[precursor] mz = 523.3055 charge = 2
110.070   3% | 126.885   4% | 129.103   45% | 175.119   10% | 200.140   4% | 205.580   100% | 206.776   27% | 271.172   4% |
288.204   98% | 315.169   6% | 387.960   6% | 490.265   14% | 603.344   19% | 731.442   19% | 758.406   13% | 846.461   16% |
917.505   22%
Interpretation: KADKISDLR, probability 0.99
Molecular formula: C44H80N14O15
Cleavages seen: 7 of 8
Taxon: Pyrococcus furiosus
Precursor neutral mass: 1044.596 Da
Residues the ladder does not order: S6-D7
Peak annotations: y1 at 175.119, b2 at 200.140, y2 at 288.204, b3 at 315.169, y4 at 490.265, y5 at 603.344, y6 at 731.442, b7 at 758.406, y7 at 846.461, y8 at 917.505

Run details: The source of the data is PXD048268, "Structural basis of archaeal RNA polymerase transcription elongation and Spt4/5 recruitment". Sample organism: Pyrococcus furiosus. Recorded for this sample: material: His-tag affinity eluate from cell lysate; genotype: His-tagged rpoD (RNA polymerase subunit D); treatment: pulldown bait: His-tagged RNA polymerase; time: 12 hours growth; medium: half-strength SME with yeast extract, peptone, pyruvate; setting: 95 °C, anaerobic. Proteins were cut into peptides with trypsin. Instrument: Q Exactive HF.